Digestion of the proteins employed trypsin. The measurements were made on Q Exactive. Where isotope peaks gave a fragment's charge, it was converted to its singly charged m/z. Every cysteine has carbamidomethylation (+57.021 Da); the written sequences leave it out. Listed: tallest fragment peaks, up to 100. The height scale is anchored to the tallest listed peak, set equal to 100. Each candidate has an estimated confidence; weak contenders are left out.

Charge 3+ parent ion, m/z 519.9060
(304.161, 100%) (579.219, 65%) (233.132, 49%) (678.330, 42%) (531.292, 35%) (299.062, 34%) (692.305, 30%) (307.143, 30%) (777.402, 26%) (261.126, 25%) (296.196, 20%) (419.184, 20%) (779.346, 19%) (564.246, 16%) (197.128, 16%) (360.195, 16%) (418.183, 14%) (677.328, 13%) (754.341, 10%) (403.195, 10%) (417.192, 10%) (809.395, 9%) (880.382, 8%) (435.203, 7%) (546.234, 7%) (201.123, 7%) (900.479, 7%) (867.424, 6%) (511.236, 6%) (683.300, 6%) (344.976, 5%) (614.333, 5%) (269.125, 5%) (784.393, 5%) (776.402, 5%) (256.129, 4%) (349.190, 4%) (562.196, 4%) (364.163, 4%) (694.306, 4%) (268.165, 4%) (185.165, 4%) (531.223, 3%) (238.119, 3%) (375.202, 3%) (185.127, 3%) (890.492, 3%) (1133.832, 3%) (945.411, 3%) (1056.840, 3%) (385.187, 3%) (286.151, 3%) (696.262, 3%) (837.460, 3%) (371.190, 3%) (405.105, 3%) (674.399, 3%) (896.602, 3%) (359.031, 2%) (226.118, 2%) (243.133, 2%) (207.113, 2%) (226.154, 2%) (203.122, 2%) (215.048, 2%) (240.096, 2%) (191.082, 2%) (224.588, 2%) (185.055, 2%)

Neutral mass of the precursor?
1556.696 Da, the result of (m/z minus 1.00728) times 3.

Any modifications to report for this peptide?
Yes. The peptide carries the following: oxidation on M6.

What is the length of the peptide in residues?
The peptide has 13 residues.

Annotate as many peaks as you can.
* 304.161 = y2
* 419.184 = y3
* 579.219 = y4
* 692.305 = y5
* 779.346 = y6
* 880.382 = y7
* 226.154 = b2
* 531.292 = b5
* 678.330 = b6
* 286.151 = y2-H2O
* 562.196 = y4-NH3
* 614.333 = b6-CH4SO
* 683.300 = b12-H2O 2+
* 201.123 = internal SI
* 238.119 = internal PAS-H2O
* 256.129 = internal PAS
* 403.195 = internal PASF
* 405.105 = internal CDE

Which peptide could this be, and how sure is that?
1. KPASFM(ox)TSICDER	99%

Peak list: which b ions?
b2, b5 and b6.

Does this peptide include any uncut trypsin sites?
Zero missed sites.

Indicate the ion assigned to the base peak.
The peak at m/z 304.161 is y2: the last 2 residues (ER), charge 1+.

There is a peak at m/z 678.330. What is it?
Identity of m/z 678.330: b6 - the first 6 residues (KPASFM), charge 1+.